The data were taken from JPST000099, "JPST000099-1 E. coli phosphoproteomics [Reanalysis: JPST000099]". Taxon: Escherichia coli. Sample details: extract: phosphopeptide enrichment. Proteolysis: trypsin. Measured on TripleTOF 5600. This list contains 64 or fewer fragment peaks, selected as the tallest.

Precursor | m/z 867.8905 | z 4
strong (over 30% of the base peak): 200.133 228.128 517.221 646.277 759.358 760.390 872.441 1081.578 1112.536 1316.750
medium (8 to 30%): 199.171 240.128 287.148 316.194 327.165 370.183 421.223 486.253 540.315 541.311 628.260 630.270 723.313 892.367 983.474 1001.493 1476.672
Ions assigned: 759.36 y5; 646.28 y4; 517.22 y3; 872.44 y6; 760.39 b7; 540.32 b5; 1001.49 y7; 628.26 y4-H2O; 983.47 y7-H2O
Peptide call: NIAQLGYDEDEDQEELEM(ox)SLEEIIEY(ph)VR [toss-up, 60%]; else none of these [toss-up, 40%]